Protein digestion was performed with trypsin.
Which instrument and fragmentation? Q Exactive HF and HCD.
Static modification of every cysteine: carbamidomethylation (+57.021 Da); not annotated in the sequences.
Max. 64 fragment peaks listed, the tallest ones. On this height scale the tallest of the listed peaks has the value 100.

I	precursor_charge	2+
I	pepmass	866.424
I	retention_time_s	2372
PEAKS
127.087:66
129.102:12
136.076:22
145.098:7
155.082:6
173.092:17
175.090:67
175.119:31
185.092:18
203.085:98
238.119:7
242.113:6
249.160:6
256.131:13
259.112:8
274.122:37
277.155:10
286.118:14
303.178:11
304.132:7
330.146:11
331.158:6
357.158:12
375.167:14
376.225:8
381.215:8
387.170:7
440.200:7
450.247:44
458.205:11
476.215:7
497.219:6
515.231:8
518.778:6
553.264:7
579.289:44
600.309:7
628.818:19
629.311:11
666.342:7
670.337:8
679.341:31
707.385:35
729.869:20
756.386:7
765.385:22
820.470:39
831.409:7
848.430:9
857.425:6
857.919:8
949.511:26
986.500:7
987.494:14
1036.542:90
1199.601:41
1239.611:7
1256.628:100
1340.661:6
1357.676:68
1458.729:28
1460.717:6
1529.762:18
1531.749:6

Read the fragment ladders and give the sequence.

The precursor is at m/z 866.424, its charge is 2+, and its neutral mass is 1730.833 Da.

y ladder, starting at 19.018 for water plus a proton, read from the C-terminus:
y1 175.119: +156.101 = R
y2 303.178: +128.059 = Q
y3 450.247: +147.069 = F
y4 579.289: +129.042 = E
y5 707.385: +128.096 = K
y6 820.470: +113.085 = L/I
y7 949.511: +129.041 = E
y8 1036.542: +87.031 = S
y9 1199.601: +163.059 = Y
y10 1256.628: +57.027 = G
y11 1357.676: +101.048 = T
y12 1458.729: +101.053 = T
y13 1529.762: +71.033 = A
Last y ion to MH+: 202.08 = a gap consistent with A + M, or D + S, or T + T

b ladder, read from the N-terminal end, beginning with a proton (1.007):
b2 203.085: +202.078 = a gap consistent with A + M, or D + S, or T + T
b3 274.122: +71.037 = A
b4 375.167: +101.045 = T
b5 476.215: +101.048 = T

Result: (202.078 Da)ATTGYSELKEFQR, incomplete where a mass is shown. Each L may be isoleucine.

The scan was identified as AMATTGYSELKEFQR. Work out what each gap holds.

202.078 = AM (calculated 202.078)
The whole peptide comes to 1730.830 Da, against 1730.833 measured.

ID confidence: firm, 99%
Fragment assignments: Y immonium 136.08; internal AT-CO 145.10; internal AT-H2O 155.08; internal AT 173.09; a2 175.09; y1 175.12; b2 203.09; b3 274.12; y2 303.18; internal MAT 304.13; b4-H2O 357.16; b4 375.17; y3 450.25; b5-H2O 458.21; b5 476.22; b6-H2O 515.23; y8^2 518.78; y4 579.29; y9^2 600.31; y10^2 628.82; y11-H2O^2 670.34; y11^2 679.34; y5 707.39; y12^2 729.87; y13-H2O^2 756.39; y13^2 765.39; y6 820.47; precursor-H2O^2 857.43; precursor-H2O^2 isotope 857.92; y7 949.51; y8 1036.54; y9 1199.60; y10-NH3 1239.61; y10 1256.63; y11-NH3 1340.66; y11 1357.68; y12 1458.73; y13 1529.76